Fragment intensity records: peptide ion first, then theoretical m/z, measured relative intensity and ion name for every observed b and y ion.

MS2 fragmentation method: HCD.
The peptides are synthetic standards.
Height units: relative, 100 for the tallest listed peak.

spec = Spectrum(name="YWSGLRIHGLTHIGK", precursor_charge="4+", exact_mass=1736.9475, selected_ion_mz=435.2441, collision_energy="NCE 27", mzs=[147.113, 204.134, 227.642, 278.166, 317.218, 338.515, 350.150, 363.219, 395.217, 415.591, 431.748, 434.598, 454.277, 463.609, 525.635, 535.780, 555.325, 566.341, 622.883, 651.394, 668.409, 694.910, 725.430], intensities=[4, 10, 1, 1, 7, 1, 9, 2, 1, 1, 2, 7, 3, 100, 20, 2, 5, 1, 3, 14, 2, 17, 8], assignment=["y1", "y2", "y4^2", "y5^2", "y3", "b8^3", "b2", "y7^2", "b10^3", "y11^3", "y8^2", "y12^3", "y4", "y13^3", "y14^3", "b9^2", "y5", "y10^2", "y11^2", "y12^2", "y6", "y13^2", "y7"])

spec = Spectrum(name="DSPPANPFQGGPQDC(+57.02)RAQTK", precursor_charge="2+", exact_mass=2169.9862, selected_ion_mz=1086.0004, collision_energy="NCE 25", mzs=[248.160, 376.219, 397.172, 447.256, 468.209, 582.252, 763.388, 795.378, 826.373, 852.400, 878.415, 936.445, 954.432, 984.971, 1012.948, 1028.487, 1068.474, 1103.526, 1160.548, 1217.569, 1408.613], intensities=[2, 3, 3, 3, 2, 12, 23, 16, 3, 12, 3, 3, 7, 100, 3, 93, 7, 3, 6, 9, 2], assignment=["y2", "y3", "b4", "y4", "b5", "b6", "y6", "y14^2", "b8", "y15^2", "y7", "y17^2", "b9", "y18^2", "b19^2", "y19^2", "b11", "y9", "y10", "y11", "b14"])

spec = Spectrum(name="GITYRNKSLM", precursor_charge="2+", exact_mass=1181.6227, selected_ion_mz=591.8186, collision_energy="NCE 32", mzs=[150.058, 171.113, 263.142, 272.160, 417.235, 456.242, 460.751, 478.269, 506.766, 517.293, 563.308, 591.325, 592.312, 705.368, 748.413, 833.463, 911.477, 920.495, 1012.524, 1033.579], intensities=[18, 15, 14, 5, 1, 1, 25, 1, 13, 15, 3, 30, 100, 5, 5, 26, 10, 15, 34, 2], assignment=["y1", "b2", "y2", "b3", "b7^2", "y7^2", "b8^2", "y4", "y8^2", "b9^2", "y9^2", "b5", "y5", "b6", "y6", "b7", "y7", "b8", "y8", "b9"])

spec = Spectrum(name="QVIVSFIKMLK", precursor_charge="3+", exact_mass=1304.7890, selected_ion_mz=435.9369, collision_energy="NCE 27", mzs=[147.113, 228.134, 260.170, 260.197, 316.712, 390.246, 391.237, 433.762, 483.296, 519.332, 523.807, 539.838, 580.349, 589.372, 632.416, 779.485, 866.517, 965.585], intensities=[25, 10, 4, 9, 7, 18, 19, 100, 98, 38, 2, 41, 7, 3, 33, 24, 61, 13], assignment=["y1", "b2", "y4^2", "y2", "y5^2", "y6^2", "y3", "y7^2", "y8^2", "y4", "b9^2", "y9^2", "b10^2", "y10^2", "y5", "y6", "y7", "y8"])

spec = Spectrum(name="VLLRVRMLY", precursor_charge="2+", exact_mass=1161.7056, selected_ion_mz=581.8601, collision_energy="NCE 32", mzs=[182.081, 213.160, 295.165, 369.261, 434.781, 475.784, 482.345, 491.323, 532.326, 681.375], intensities=[100, 30, 16, 30, 22, 9, 7, 33, 9, 22], assignment=["y1", "b2", "y2", "b6^2", "b7^2", "y7^2", "b4", "b8^2", "y8^2", "y5"])

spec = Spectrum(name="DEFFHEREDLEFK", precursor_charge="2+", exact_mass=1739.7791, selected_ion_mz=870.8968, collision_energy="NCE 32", mzs=[147.113, 245.077, 294.181, 392.145, 423.224, 536.308, 601.794, 603.247, 659.789, 675.328, 676.273, 724.310, 748.862, 797.844, 813.383, 936.479, 961.416, 1065.521, 1090.459, 1202.580, 1205.486, 1318.570, 1349.648, 1447.612], intensities=[43, 41, 100, 32, 11, 20, 14, 57, 25, 17, 7, 90, 22, 20, 16, 16, 5, 19, 5, 30, 46, 13, 6, 48], assignment=["y1", "b2", "y2", "b3", "y3", "y4", "y9^2", "b9^2", "b10^2", "y10^2", "b5", "b11^2", "y11^2", "b12^2", "y12^2", "y7", "b7", "y8", "b8", "y9", "b9", "b10", "y10", "b11"])

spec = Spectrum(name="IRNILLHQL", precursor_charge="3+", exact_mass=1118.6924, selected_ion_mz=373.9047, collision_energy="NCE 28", mzs=[132.102, 192.621, 249.163, 255.655, 260.160, 270.192, 384.235, 397.219, 430.777, 494.806, 497.319, 503.811, 510.303, 610.404, 623.388, 723.488, 860.547], intensities=[3, 2, 3, 1, 17, 10, 88, 32, 3, 3, 100, 4, 45, 10, 14, 9, 2], assignment=["y1", "b3^2", "b4^2", "y4^2", "y2", "b2", "b3", "y3", "b7^2", "b8^2", "b4", "y8^2", "y4", "b5", "y5", "b6", "b7"])

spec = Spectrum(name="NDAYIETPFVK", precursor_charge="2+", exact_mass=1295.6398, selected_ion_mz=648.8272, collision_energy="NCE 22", mzs=[147.113, 230.077, 246.181, 301.114, 393.250, 417.242, 464.178, 490.302, 498.774, 534.292, 577.262, 591.350, 706.304, 720.393, 807.352, 833.477, 996.540, 1067.577, 1150.542, 1182.604], intensities=[6, 55, 1, 89, 1, 1, 43, 17, 4, 3, 16, 19, 4, 65, 4, 100, 85, 41, 4, 2], assignment=["y1", "b2", "y2", "b3", "y3", "y7^2", "b4", "y4", "y8^2", "y9^2", "b5", "y5", "b6", "y6", "b7", "y7", "y8", "y9", "b10", "y10"])

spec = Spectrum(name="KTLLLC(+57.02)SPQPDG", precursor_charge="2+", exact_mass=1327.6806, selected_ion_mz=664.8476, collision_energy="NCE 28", mzs=[191.066, 230.150, 288.119, 343.234, 416.178, 456.318, 457.262, 513.230, 521.292, 569.402, 569.818, 600.262, 627.332, 729.433, 760.293, 816.465, 873.377, 913.518, 986.461, 1041.576], intensities=[2, 1, 100, 2, 1, 8, 1, 9, 1, 13, 1, 6, 1, 9, 3, 13, 3, 2, 1, 50], assignment=["y2", "b2", "y3", "b3", "y4", "b4", "b8^2", "y5", "b9^2", "b5", "b10^2", "y6", "b11^2", "b6", "y7", "b7", "y8", "b8", "y9", "b9"])